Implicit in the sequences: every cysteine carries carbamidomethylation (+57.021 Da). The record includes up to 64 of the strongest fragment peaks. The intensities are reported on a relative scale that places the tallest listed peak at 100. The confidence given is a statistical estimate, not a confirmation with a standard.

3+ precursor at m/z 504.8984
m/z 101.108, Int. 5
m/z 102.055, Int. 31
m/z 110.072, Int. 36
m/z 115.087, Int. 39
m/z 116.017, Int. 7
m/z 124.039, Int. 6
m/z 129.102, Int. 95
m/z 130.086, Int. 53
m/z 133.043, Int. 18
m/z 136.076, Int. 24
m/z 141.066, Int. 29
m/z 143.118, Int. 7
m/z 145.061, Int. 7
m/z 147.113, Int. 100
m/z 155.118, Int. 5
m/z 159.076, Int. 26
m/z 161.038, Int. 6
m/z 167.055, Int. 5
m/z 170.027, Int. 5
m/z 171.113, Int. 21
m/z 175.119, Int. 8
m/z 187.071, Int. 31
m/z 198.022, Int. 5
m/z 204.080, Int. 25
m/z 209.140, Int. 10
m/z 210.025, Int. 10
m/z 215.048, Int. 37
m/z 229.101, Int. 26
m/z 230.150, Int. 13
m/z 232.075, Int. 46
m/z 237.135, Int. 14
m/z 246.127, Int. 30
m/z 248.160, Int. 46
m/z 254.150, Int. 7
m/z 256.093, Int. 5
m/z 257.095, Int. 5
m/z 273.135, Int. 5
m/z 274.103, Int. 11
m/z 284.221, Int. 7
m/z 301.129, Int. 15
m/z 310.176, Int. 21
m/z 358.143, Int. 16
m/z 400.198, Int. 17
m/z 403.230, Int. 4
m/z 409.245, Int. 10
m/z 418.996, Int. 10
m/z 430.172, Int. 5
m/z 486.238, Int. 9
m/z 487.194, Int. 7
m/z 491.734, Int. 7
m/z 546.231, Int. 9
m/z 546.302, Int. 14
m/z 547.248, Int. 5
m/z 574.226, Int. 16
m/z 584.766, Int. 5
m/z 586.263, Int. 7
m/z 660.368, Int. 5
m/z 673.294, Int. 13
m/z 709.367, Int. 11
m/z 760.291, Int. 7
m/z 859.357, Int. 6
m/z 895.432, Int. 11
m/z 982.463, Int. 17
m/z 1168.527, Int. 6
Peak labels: 147.113 [y_1 +K]; 310.176 [y_2 +Y]; 409.245 [y_3 +V]; 546.302 [y_4 +H]; 709.367 [y_5 +Y]; 895.432 [y_7 +GE]; 982.463 [y_8 +S]; 491.734 [y_8++]; 1168.527 [y_10 +GE]; 584.766 [y_10++]; 232.075 [b_2 +AC]; 129.102 [y_1-H2O]; 130.086 [y_1-NH3]; 547.248 [y_9-H2O++]; 204.080 [a_2]; 256.093 [GES-H2O internal]; 274.103 [GES internal]; 400.198 [YHV internal]; 430.172 [EYH internal]; 487.194 [GEYH internal]; 101.108 [Imm-K]; 102.055 [Imm-E]; 110.072 [Imm-H]; 133.043 [Imm-C(cam)]; 136.076 [Imm-Y]
Plausible peptides:
1) ACLGESGEYHVYK	99%
Elemental formula: C66H97N17O22S
Precursor error: +1.2 ppm
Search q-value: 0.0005
Neutral mass: 1511.673 Da
Residues the ladder does not order: A1-C2, G4-E5, G7-E8

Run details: The sample comes from Rattus norvegicus. The protease here was trypsin.